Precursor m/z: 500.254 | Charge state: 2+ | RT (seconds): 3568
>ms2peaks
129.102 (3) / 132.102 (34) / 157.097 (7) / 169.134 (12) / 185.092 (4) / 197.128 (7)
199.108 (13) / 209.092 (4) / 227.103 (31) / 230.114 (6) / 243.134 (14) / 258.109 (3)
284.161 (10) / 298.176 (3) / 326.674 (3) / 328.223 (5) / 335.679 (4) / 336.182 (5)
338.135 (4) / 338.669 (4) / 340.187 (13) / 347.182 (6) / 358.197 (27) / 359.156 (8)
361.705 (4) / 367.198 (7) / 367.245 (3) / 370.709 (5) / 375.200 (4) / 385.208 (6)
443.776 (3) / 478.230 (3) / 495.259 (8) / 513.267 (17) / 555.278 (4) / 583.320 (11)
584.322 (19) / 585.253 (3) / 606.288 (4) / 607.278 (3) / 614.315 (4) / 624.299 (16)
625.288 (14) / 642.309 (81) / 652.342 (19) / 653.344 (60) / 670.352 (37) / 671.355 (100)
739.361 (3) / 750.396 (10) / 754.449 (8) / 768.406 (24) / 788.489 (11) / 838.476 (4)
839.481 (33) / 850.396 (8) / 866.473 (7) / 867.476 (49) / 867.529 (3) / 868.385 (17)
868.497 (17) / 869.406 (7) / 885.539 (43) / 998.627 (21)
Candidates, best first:
1. SPVTQEPEL - near certain
Formula: C43H70N10O17
Monoisotopic mass: 998.4920 Da
Matched intensity: 31%
Bonds covered: 7 of 8
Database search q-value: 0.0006
Protein: Pogo transposable element with ZNF domain (POGZ, Q7Z3K3)
Residues: 949-957
Protein's organism: Homo sapiens
Order not shown by the fragments: S1-P2
Fragment annotation: {"b6": 642.309, "y1": 132.102, "y3": 358.197, "b5": 513.267, "b6-H2O": 624.299, "b6-NH3": 625.288, "y2-H2O": 243.134, "y3-H2O": 340.187, "b3": 284.161, "b8-H2O": 850.396, "int. TQE": 359.156, "b5-H2O": 495.259, "a2": 157.097, "b4-H2O": 367.198, "b4": 385.208, "a6": 614.315, "b2": 185.092, "int. PVTQE": 555.278, "b7": 739.361, "int. PVT": 298.176}
Apparently also in the isolation window: RPITDSPVL [z=2] - y3 328.223, b3 367.245, b5 583.320, b6 670.352, b8 866.473

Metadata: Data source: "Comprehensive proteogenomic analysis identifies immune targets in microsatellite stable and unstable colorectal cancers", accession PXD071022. The material is from Homo sapiens. Experimental condition: material: primary tumor tissue (rectum); clinical group: rectum adenocarcinoma; extract: HLA class I peptides (W6/32 immunoprecipitation). The peptides went into the measurement without being digested by a protease. Spectra from Orbitrap Ascend.